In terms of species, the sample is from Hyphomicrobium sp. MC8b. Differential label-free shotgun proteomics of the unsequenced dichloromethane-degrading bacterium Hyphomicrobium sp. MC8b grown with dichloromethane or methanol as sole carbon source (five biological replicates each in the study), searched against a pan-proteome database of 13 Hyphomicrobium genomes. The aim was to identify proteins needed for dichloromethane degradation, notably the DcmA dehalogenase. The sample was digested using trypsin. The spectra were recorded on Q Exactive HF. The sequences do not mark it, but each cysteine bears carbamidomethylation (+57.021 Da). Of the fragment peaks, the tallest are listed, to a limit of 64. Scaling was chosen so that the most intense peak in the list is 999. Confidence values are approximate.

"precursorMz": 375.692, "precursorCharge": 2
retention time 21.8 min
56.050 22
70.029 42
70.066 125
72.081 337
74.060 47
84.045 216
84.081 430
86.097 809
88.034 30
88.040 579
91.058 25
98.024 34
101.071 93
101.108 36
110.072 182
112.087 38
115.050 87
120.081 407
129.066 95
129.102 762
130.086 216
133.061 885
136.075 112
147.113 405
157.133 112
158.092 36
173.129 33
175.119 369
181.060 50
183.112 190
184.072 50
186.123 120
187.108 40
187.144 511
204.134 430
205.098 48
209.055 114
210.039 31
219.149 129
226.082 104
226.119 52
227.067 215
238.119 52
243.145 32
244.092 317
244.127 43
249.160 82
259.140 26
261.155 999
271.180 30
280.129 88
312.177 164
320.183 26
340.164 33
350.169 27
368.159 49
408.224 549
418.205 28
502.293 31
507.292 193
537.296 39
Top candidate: DQVFGGK
Reliability: 0.99
Modifications: none
Molecular formula: C33H51N9O11
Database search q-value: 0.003
Measured neutral mass: 749.369 Da
Fragment matches:
mz,ion
147.113,y1+ +K
204.134,y2+ +G
261.155,y3+ +G
408.224,y4+ +F
507.292,y5+ +V
244.092,b2+ +DQ
129.102,y1-H2O+
130.086,y1-NH3+
186.123,y2-H2O+
187.108,y2-NH3+
243.145,y3-H2O+
244.127,y3-NH3+
226.082,b2-H2O+
227.067,b2-NH3+
88.040,a1+
115.050,internal-GG
205.098,internal-FG
72.081,immonium V
84.045,immonium Q-NH3
84.081,immonium K-NH3
101.071,immonium Q
101.108,immonium K
120.081,immonium F